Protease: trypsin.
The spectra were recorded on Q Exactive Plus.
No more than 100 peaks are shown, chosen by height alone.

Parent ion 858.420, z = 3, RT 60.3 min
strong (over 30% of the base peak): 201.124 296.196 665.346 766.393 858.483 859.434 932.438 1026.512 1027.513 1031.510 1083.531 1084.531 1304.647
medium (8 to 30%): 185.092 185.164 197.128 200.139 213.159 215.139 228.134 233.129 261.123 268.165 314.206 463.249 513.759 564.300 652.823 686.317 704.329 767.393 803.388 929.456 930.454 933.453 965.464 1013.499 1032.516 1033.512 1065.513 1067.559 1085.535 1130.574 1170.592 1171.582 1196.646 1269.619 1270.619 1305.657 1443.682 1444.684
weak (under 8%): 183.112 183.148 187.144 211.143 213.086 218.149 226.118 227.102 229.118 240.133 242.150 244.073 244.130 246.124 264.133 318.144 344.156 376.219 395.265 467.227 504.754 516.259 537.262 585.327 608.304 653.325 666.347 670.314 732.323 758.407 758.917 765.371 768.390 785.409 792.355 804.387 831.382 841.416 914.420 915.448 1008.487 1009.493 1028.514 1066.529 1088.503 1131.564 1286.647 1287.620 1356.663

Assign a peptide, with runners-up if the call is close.
SLMDKEVEVVSSWGPYTTTSGTAK
How sure: 99%

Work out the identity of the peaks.
218.149 -> y2; 376.219 -> y4; 463.249 -> y5; 564.300 -> y6; 665.346 -> y7; 766.393 -> y8; 929.456 -> y9; 1026.512 -> y10; 513.759 -> y10²⁺; 1083.531 -> y11; 1269.619 -> y12; 1443.682 -> y14; 201.124 -> b2; 704.329 -> b6; 803.388 -> b7; 932.438 -> b8; 1031.510 -> b9; 516.259 -> b9²⁺; 1130.574 -> b10; 1304.647 -> b12; 652.823 -> b12²⁺; 200.139 -> y2-H2O; 1008.487 -> y10-H2O; 504.754 -> y10-H2O²⁺; 1065.513 -> y11-H2O; 670.314 -> y13-NH3²⁺; 183.112 -> b2-H2O; 686.317 -> b6-H2O; 344.156 -> b6-NH3²⁺; 914.420 -> b8-H2O; 1013.499 -> b9-H2O; 1286.647 -> b12-H2O; 1287.620 -> b12-NH3; 765.371 -> b14-H2O²⁺; 229.118 -> EV internal; 233.129 -> PY-CO internal; 244.130 -> DK internal; 261.123 -> PY internal; 318.144 -> GPY internal; 653.325 -> b12²⁺ M+1; 666.347 -> y7 M+1; 767.393 -> y8 M+1; 768.390 -> y8 M+2; 804.387 -> b7 M+1; 930.454 -> y9 M+1; 1009.493 -> y10-H2O M+1; 1027.513 -> y10 M+1; 1028.514 -> y10 M+2; 1032.516 -> b9 M+1; 1033.512 -> b9 M+2; 1084.531 -> y11 M+1; 1085.535 -> y11 M+2; 1270.619 -> y12 M+1; 1305.657 -> b12 M+1; 1444.684 -> y14 M+1

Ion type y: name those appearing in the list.
y2, y4, y5, y6, y7, y8, y9, y10, y11, y12 and y14.